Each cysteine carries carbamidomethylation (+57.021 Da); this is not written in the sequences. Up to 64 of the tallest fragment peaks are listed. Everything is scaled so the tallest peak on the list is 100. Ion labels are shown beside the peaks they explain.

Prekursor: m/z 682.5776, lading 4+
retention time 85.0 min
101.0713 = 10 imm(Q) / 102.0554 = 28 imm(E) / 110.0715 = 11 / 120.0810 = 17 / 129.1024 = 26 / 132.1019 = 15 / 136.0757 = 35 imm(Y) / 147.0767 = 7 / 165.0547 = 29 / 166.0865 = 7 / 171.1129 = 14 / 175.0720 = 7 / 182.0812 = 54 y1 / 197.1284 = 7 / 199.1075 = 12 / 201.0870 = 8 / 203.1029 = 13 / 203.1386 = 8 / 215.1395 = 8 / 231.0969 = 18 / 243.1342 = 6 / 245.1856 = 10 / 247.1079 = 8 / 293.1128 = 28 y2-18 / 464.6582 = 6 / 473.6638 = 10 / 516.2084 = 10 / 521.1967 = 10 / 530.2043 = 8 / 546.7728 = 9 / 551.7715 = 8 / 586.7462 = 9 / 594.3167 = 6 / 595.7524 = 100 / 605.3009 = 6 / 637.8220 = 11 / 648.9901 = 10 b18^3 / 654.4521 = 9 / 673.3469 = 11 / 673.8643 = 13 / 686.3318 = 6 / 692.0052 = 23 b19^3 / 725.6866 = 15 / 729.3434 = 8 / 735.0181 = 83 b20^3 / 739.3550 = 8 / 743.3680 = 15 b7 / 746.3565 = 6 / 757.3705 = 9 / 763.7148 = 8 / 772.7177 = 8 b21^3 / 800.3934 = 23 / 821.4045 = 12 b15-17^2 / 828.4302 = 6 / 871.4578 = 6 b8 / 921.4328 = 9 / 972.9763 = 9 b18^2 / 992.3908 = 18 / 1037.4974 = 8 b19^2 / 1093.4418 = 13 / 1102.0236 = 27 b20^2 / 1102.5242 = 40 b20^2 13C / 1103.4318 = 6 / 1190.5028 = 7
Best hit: DRLSEAAKVNTDAMRSAQEEITEY, probable, 90%
Mods: none | Monoisotopic mass: 2726.2817 Da | Precursor mass error: -0.2 ppm | Share of listed intensity explained: 40% | Cleavages seen: 7 of 23 | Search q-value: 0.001 | From protein: Neurofilament heavy polypeptide (NEFH, P12036) | Residues: 298-321 | Observed mass: 2726.281 Da | Residues whose order the peaks leave open: D1-A7, V9-Q18, T22-E23

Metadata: The sample analysed here came from Homo sapiens. Recorded for this sample: material: prefrontal cortex, sarkosyl-insoluble filament extract; clinical group: FTLD-TDP type C; extract: sarkosyl-insoluble, chymotrypsin digest; fraction: 3. Protein digestion was performed with chymotrypsin. Which instrument and fragmentation? Q Exactive Plus and HCD.